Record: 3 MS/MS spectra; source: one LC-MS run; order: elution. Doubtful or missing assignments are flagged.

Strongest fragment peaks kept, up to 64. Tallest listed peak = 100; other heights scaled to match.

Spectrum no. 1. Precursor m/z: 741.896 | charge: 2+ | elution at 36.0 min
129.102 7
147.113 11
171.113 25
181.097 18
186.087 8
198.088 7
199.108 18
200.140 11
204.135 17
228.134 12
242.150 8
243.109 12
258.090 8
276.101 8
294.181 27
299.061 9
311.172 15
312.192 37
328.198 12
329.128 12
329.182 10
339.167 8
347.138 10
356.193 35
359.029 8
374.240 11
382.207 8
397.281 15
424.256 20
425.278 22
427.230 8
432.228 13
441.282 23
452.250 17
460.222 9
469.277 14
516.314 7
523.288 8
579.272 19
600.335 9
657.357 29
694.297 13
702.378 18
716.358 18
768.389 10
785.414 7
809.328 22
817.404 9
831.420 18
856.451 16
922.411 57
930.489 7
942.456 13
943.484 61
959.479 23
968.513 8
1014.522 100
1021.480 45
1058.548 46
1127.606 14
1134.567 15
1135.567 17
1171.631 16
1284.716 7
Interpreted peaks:
147.113: y1 +K
204.135: y2 +G
374.240: y4 +GL
600.335: y6 +PT[+27.9949]
657.357: y7 +G
785.414: y8 +Q
856.451: y9 +A
943.484: y10 +S
1014.522: y11 +A
1127.606: y12 +I
171.113: b2 +LG
242.150: b3 +A
356.193: b4 +N
469.277: b5 +I
129.102: y1-H2O
768.389: y8-NH3
339.167: b4-NH3
452.250: b5-NH3
523.288: b6-NH3
328.198: a4
441.282: a5
228.134: int. GLG
243.109: int. GAN
Peptide call: LGANIASAQGPT[+27.9949]GLGK (fairly confident, 90%)
Monoisotopic mass: 1481.7838 Da
Bonds covered: 12 of 15
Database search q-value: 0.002
Protein match: Photosystem II CP43 reaction center protein (psbC, P09193)
Protein positions: 311-326
Species: Synechocystis sp.

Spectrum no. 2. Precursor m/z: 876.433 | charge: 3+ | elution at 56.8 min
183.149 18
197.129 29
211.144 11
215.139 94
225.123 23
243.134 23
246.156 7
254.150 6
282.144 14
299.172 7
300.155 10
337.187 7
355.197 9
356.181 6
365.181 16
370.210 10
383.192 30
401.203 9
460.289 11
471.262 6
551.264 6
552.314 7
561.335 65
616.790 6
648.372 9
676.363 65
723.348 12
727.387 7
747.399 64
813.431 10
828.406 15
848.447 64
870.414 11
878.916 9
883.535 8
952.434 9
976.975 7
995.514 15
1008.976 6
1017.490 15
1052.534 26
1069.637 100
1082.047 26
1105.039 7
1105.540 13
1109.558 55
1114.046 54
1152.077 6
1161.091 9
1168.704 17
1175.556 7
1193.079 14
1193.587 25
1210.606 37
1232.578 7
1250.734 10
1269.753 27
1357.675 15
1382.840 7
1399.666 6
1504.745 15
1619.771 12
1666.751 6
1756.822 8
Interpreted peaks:
246.156: y2 +AR
460.289: y4 +TL
561.335: y5 +T
676.363: y6 +N[+0.9840]
747.399: y7 +A
848.447: y8 +T
995.514: y9 +F
1052.534: y10 +G
1109.558: y11 +G
1210.606: y12 +T
1357.675: y13 +F
1504.745: y14 +F
1619.771: y15 +D
1756.822: y16 +H
878.916: y16²⁺
952.434: y17²⁺ +M[+15.9949]
1008.976: y18²⁺ +I
1114.046: y20²⁺ +PI
1193.079: y22²⁺ +GT
243.134: b2 +EI
300.155: b3 +G
401.203: b4 +T
1193.587: y12-NH3
976.975: y18-CH4SO²⁺
1082.047: y20-CH4SO²⁺
1105.039: y20-H2O²⁺
225.123: b2-H2O
282.144: b3-H2O
383.192: b4-H2O
1105.540: b10-H2O
1399.666: b12-H2O
215.139: a2
183.149: int. PI-CO
211.144: int. PI
471.262: int. PIIM[+15.9949]
723.348: int. PIIM[+15.9949]HD
Peptide call: EIGTPIIM[+15.9949]HDFFTGGFTAN[+0.9840]TTLAR (confident, 99%)
Monoisotopic mass: 2626.2737 Da
Bonds covered: 19 of 23
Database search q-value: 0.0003
Protein match: Ribulose bisphosphate carboxylase large chain (cbbL, P54205)
Protein positions: 254-277
Species: Synechocystis sp.

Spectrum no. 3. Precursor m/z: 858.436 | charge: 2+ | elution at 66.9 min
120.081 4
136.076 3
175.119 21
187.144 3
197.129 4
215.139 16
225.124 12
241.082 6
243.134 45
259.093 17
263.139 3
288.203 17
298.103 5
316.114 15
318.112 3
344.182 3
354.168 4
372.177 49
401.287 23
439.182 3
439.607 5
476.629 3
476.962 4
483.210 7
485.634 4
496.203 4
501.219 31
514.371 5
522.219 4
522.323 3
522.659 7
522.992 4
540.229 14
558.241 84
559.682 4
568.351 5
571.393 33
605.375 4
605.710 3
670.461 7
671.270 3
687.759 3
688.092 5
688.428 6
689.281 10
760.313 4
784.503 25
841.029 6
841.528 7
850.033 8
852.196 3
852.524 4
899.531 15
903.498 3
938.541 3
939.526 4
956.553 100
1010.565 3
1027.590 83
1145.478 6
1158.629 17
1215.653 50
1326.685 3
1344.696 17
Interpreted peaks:
175.119: y1 +R
288.203: y2 +L
401.287: y3 +L
514.371: y4 +L
571.393: y5 +G
670.461: y6 +V
784.503: y7 +N
899.531: y8 +D
956.553: y9 +G
1027.590: y10 +A
1158.629: y11 +M
1215.653: y12 +G
1344.696: y13 +E
243.134: b2 +[+27.9949]-TL
372.177: b3 +E
501.219: b4 +E
558.241: b5 +G
689.281: b6 +M
760.313: b7 +A
1145.478: b11
938.541: y9-H2O
939.526: y9-NH3
1010.565: y10-NH3
1326.685: y13-H2O
225.124: b2-H2O
354.168: b3-H2O
483.210: b4-H2O
540.229: b5-H2O
671.270: b6-H2O
215.139: a2
344.182: a3
241.082: int. EE-H2O
259.093: int. EE
298.103: int. EEG-H2O
316.114: int. EEG
318.112: int. EGM
Peptide call: [+27.9949]-TLEEGMAGDNVGLLLR (leaning, 75%); T[+27.9949]LEEGMAGDNVGLLLR (doubtful, 15%)
Positional isomers that this scan does not fully resolve.
Protein match: Elongation factor Tu (tuf, P74227)
Protein positions: 265-280
Species: Synechocystis sp.

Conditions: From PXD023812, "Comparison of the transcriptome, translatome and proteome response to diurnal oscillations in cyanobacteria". Taxon: Synechocystis sp. PCC 6803 substr. GT-I. The sample: strain: PCC 6803 substrain GT-I; material: cells; medium: BG-11; setting: turbidostat photobioreactor, artificial day-night light regime, 7% CO2. The proteins were cleaved with trypsin. Acquired on Q Exactive HF with HCD.